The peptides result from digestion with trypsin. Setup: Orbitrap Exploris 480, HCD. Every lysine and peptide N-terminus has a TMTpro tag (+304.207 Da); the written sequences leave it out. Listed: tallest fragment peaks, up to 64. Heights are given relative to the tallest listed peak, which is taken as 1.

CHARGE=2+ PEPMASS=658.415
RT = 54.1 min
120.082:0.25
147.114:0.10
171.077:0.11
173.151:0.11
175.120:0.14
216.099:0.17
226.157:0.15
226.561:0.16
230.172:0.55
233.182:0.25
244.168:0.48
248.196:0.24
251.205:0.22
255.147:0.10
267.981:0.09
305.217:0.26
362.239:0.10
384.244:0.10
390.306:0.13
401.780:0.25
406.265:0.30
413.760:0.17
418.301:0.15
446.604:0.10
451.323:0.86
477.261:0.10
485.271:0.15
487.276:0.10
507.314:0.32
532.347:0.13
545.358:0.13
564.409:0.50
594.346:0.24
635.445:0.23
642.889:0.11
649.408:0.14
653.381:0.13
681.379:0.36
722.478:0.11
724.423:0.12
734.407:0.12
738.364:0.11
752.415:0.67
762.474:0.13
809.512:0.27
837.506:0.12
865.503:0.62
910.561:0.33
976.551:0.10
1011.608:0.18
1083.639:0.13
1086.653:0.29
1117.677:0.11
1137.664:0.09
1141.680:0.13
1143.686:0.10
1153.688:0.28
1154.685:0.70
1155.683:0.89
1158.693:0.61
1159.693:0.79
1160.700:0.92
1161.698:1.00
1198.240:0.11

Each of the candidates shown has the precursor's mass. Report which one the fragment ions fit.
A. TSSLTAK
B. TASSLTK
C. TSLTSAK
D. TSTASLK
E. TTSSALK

Result: E, TTSSALK. Matched b and y ions by option: 4 for A, 4 for B, 4 for C, 8 for D and 12 for E.

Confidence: 99%
Matched peaks: 451.323 [y1], 564.409 [y2], 635.445 [y3], 722.478 [y4], 809.512 [y5], 910.561 [y6], 406.265 [b1], 507.314 [b2], 594.346 [b3], 681.379 [b4], 752.415 [b5], 865.503 [b6], 734.407 [b5-18], 653.381 [a4], 724.423 [a5], 837.506 [a6], 649.408 [precursor-18(2+)], 305.217 [intact tag]